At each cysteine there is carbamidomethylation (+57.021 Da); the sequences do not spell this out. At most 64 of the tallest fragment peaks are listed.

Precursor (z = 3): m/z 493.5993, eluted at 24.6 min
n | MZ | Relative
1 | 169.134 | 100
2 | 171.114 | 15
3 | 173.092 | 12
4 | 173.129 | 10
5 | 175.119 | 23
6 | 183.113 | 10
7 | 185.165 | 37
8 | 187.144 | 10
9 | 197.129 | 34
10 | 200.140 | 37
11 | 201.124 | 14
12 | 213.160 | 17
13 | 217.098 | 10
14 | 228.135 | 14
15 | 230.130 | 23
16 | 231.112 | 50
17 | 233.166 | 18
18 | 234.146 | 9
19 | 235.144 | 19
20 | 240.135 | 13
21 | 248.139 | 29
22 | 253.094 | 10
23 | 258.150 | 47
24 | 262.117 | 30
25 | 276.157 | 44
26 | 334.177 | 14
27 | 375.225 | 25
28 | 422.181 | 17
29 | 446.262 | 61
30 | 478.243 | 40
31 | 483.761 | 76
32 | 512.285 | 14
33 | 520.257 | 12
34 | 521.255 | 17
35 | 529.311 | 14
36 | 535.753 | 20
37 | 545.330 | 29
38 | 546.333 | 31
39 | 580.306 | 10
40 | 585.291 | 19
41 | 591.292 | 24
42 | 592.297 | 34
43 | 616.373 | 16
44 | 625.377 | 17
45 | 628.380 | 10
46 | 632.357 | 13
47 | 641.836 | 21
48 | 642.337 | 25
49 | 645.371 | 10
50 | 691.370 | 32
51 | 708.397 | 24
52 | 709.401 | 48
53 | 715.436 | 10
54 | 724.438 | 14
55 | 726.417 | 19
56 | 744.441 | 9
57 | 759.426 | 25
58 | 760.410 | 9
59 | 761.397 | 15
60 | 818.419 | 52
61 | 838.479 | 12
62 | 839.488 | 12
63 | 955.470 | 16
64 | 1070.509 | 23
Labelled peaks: y1 (175.12), y5 (632.36), y6 (761.40), y7 (818.42), y8 (955.47), y8(2+) (478.24), y9 (1070.51), y9(2+) (535.75), y10(2+) (585.29), y11(2+) (641.84), y12(2+) (691.37), b2 (197.13), a2 (169.13), y11(2+) isotope (642.34)
Best match: PVIVDHGENVIMR
Chance of being right: 0.99
PTMs: none
Formula: C64H107N19O19S
Monoisotopic mass: 1477.7711 Da
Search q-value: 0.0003
Neutral mass: 1477.776 Da
Order taken from the database: N9-M12

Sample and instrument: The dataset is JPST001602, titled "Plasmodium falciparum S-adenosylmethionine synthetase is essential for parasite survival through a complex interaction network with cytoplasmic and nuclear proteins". Cleaved with trypsin. The method of fragmentation was HCD.